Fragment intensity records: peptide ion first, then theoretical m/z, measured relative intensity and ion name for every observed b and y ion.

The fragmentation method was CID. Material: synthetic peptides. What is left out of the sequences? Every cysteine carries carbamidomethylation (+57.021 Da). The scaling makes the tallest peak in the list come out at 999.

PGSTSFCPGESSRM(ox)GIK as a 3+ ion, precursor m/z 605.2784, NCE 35
858.888 [999] = y16++
830.377 [793] = y15++
736.337 [749] = y13++
786.861 [602] = y14++
692.821 [573] = y12++
539.271 [294] = y10++
619.287 [206] = y11++
834.345 [147] = b8
737.292 [118] = b7
794.419 [118] = y7
397.713 [73] = y7++
577.262 [73] = b6
777.819 [73] = b15++
1077.536 [73] = y10
242.114 [59] = b3
343.161 [29] = b4
430.193 [29] = b5
464.254 [29] = y4
490.745 [29] = y9++
620.355 [29] = y5
675.791 [29] = b13++
707.387 [29] = y6
749.308 [29] = b14++
1020.409 [29] = b10
923.461 [15] = y8

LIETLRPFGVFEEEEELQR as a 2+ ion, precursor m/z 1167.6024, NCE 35
1608.754 [999] = y13
989.997 [480] = y16++
1402.773 [280] = b12
1531.816 [270] = b13
1918.943 [220] = b16
932.432 [210] = y7
1660.858 [200] = b14
726.451 [190] = b6
1789.901 [170] = b15
803.389 [160] = y6
1364.633 [160] = y11
1126.662 [140] = b10
674.347 [130] = y5
1208.543 [130] = y9
545.304 [120] = y4
1273.730 [80] = b11
416.262 [70] = y3
939.473 [70] = y15++
1061.475 [60] = y8
970.572 [50] = b8
1027.594 [50] = b9
1511.701 [50] = y12
882.931 [40] = y14++
1307.611 [40] = y10
1111.060 [30] = y18++
804.881 [20] = y13++
830.933 [20] = b14++
895.454 [20] = b15++
959.975 [20] = b16++
1054.518 [20] = y17++
1080.547 [20] = b18++
823.504 [10] = b7

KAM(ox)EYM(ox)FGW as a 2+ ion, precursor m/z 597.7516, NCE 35
786.316 [999] = b6
990.406 [949] = b8
409.187 [609] = y3
933.384 [609] = b7
556.222 [320] = y4
205.097 [310] = y1
262.119 [290] = y2
639.281 [220] = b5
495.707 [210] = b8++
476.217 [150] = b4
719.286 [130] = y5
347.175 [80] = b3
848.328 [80] = y6
995.364 [40] = y7
467.196 [30] = b7++

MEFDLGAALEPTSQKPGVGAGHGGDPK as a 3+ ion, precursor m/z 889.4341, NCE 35
1212.068 [999] = b25++
1016.016 [549] = y22++
795.374 [250] = y9
859.926 [190] = y18++
916.469 [190] = y19++
951.464 [160] = y11
987.506 [140] = y21++
1072.558 [130] = y23++
1203.606 [130] = y25++
835.365 [80] = b8
894.443 [80] = y10
1077.492 [80] = b10
948.450 [60] = b9
636.270 [50] = b5
764.328 [50] = b7
1048.517 [50] = y12
693.291 [40] = b6
1130.072 [40] = y24++
523.186 [30] = b4
588.810 [30] = y13++
738.353 [30] = y8
408.159 [20] = b3
809.893 [20] = b15++
858.419 [20] = b16++
1097.533 [20] = b22++
1176.612 [10] = y13
1589.803 [10] = y17

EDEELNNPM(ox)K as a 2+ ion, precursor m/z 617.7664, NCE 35
391.201 [999] = y3
505.244 [789] = y4
732.371 [579] = y6
245.077 [228] = b2
844.332 [193] = b7
861.413 [123] = y7
553.245 [105] = y9++
730.289 [105] = b6
1088.420 [88] = b9
374.119 [70] = b3
503.162 [70] = b4
431.210 [53] = y7++
495.732 [53] = y8++
294.148 [35] = y2
941.385 [35] = b8
990.456 [35] = y8
1105.483 [18] = y9

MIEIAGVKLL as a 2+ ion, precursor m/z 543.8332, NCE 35
842.535 [999] = y8
714.385 [959] = b7
478.313 [769] = y9++
529.371 [749] = y5
955.619 [639] = y9
373.281 [629] = y3
245.186 [529] = y2
600.408 [529] = y6
374.174 [400] = b3
558.296 [310] = b5
487.258 [300] = b4
713.492 [260] = y7
421.771 [240] = y8++
472.349 [160] = y4
615.317 [90] = b6

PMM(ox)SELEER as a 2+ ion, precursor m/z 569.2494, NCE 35
909.398 [999] = y7
762.363 [679] = y6
304.162 [390] = y2
546.288 [320] = y4
229.101 [280] = b2
520.723 [280] = y8++
376.136 [270] = b3
1040.439 [210] = y8
834.337 [190] = b7
433.204 [160] = y3
675.331 [140] = y5
592.211 [100] = b5
705.295 [80] = b6
455.203 [70] = y7++
175.119 [50] = y1
463.168 [50] = b4
963.380 [50] = b8